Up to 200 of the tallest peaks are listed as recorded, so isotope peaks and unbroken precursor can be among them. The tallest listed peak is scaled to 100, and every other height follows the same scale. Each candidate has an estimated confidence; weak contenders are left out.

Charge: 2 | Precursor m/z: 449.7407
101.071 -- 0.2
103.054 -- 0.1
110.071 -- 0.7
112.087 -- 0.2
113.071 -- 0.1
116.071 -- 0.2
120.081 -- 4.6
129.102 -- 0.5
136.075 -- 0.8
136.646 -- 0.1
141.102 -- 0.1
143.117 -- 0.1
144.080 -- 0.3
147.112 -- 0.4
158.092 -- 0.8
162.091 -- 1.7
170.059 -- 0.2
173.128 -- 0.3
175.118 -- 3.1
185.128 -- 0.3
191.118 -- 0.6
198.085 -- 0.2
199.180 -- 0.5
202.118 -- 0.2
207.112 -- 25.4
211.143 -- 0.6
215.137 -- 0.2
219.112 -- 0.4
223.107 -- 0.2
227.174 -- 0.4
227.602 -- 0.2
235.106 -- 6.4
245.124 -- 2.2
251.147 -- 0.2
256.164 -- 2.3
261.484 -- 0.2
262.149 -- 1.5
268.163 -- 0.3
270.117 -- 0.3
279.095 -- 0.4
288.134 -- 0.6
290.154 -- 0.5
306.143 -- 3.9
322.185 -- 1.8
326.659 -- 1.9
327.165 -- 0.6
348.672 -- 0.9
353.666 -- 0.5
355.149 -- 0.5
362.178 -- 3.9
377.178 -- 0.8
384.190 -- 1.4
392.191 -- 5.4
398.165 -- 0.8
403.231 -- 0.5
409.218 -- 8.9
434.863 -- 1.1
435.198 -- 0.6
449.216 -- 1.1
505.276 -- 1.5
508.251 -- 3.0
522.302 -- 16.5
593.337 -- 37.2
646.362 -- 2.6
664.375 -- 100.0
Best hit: SFAALFSR (99%)
Mods: none | Precursor error: -4.5 ppm | Intensity explained: 89% | Bond coverage: 6 of 7 | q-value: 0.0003 | Neutral mass: 897.467 Da
Fragment ions:
175.118 y1
262.149 y2
409.218 y3
522.302 y4
593.337 y5
664.375 y6
235.106 b2
306.143 b3
377.178 b4
158.092 y1-NH3
245.124 y2-NH3
392.191 y3-NH3
505.276 y4-NH3
646.362 y6-H2O
288.134 b3-H2O
207.112 a2
185.128 internal AL
191.118 internal FA-CO
219.112 internal FA
256.164 internal AAL
403.231 internal FAAL
112.087 immonium R-NH3
120.081 immonium F

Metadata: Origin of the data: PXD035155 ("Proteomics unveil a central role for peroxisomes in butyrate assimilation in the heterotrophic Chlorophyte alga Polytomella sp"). Taxonomy: Polytomella sp. SAG 198.80. The sample: strain: SAG 198.80; material: cells; medium: HBP medium with butyrate (1 gC/L); time: exponential growth phase. enzyme=trypsin. The mass spectrometer used for acquisition was Q Exactive HF.